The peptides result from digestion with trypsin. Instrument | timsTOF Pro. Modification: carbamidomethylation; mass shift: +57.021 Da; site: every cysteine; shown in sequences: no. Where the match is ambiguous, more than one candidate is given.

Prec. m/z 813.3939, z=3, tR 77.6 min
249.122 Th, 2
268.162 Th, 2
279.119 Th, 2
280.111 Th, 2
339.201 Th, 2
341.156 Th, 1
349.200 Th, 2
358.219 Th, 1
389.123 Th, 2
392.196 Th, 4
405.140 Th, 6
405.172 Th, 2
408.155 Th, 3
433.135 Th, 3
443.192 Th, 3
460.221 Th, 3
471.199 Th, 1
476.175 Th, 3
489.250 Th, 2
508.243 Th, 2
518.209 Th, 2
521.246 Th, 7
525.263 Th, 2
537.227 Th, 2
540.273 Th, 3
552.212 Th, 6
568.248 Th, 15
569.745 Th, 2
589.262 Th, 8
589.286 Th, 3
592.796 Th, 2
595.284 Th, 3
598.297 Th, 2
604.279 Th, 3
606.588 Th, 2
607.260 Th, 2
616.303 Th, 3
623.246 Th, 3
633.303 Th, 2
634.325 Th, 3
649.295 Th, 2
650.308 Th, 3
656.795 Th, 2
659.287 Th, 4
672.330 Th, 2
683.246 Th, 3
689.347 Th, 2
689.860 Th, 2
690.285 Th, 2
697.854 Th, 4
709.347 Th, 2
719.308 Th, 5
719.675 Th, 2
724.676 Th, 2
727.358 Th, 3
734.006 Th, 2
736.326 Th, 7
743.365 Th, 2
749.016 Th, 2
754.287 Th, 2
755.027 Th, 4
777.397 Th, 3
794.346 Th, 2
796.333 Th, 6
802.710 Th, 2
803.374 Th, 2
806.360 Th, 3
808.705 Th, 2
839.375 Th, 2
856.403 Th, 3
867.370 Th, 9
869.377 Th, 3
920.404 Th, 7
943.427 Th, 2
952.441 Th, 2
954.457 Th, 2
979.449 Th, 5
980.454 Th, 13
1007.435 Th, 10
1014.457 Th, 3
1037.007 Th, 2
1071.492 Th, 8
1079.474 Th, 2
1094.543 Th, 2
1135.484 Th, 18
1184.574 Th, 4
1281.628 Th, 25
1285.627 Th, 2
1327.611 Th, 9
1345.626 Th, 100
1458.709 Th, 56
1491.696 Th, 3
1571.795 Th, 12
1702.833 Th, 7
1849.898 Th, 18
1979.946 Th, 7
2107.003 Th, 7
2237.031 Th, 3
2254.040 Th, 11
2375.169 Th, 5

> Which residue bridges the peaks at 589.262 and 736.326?
The two peaks differ by 147.064; this matches phenylalanine (F), residue mass 147.068.

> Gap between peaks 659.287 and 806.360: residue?
The peaks are 147.073 apart, matching phenylalanine (F) with residue mass 147.068.

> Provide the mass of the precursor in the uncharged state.
Multiplying (m/z − 1.00728) by 3 gives a neutral mass of 2437.160 Da.

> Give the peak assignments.
659.287 [y5], 806.360 [y6], 920.404 [y7], 1007.435 [y8], 1135.484 [y10], 568.248 [y10^2+], 1345.626 [y12], 1458.709 [y13], 1571.795 [y14], 1702.833 [y15], 1849.898 [y16], 2107.003 [y18], 2254.040 [y19], 460.221 [b4], 589.262 [b5], 736.326 [b6], 867.370 [b7], 980.454 [b8], 856.403 [y7-CH4SO], 1071.492 [y10-CH4SO], 1184.574 [y11-CH4SO], 1281.628 [y12-CH4SO], 1327.611 [y12-H2O], 777.397 [y14-H2O^2+], 2237.031 [y19-NH3], 268.162 [b3-CH4SO], 443.192 [b4-NH3], 525.263 [b5-CH4SO], 672.330 [b6-CH4SO], 719.308 [b6-NH3], 803.374 [b7-CH4SO], 839.375 [a7], 339.201 [internal PIGA], 392.196 [internal FMI], 405.140 [internal M(+15.99)QE], 405.172 [internal QEF], 408.155 [internal EFM], 476.175 [internal AM(+15.99)QE], 540.273 [internal PIGASN], 552.212 [internal M(+15.99)QEF]

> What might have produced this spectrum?
LAM(+15.99)QEFMILPIGASNFHEAM(+15.99)R (99%)

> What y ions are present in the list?
y5, y6, y7, y8, y10, y12, y13, y14, y15, y16, y18 and y19.

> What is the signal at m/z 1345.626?
The peak at m/z 1345.626 is assigned to y12, which represents the last 12 residues (PIGASNFHEAMR), charge 1+.

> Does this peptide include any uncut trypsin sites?
No, none.

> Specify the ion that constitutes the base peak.
m/z 1345.626 is labelled y12, which refers to the last 12 residues (PIGASNFHEAMR), charge 1+.